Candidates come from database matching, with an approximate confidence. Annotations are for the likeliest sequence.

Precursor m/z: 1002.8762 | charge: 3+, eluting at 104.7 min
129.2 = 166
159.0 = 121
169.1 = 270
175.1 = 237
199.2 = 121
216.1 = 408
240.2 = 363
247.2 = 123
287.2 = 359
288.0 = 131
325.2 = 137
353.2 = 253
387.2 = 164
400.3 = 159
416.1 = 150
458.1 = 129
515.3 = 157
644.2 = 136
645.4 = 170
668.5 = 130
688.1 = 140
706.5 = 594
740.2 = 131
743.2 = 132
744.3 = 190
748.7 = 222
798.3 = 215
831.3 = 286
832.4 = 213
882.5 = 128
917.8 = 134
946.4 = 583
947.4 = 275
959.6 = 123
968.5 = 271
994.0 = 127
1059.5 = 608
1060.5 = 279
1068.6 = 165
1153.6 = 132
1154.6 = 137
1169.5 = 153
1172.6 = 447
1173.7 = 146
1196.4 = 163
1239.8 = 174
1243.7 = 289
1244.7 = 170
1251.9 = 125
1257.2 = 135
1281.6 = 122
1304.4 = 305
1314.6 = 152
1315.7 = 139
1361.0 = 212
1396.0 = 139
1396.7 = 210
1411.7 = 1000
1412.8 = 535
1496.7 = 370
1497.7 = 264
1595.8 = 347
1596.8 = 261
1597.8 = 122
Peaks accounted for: no ion series assigned
Hits: not identified
Observed mass: 3005.607 Da

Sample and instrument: Proteolysis was carried out with trypsin. Instrument: Orbitrap Fusion, HCD. Fragments were measured at unit resolution, so match them within 0.5 m/z.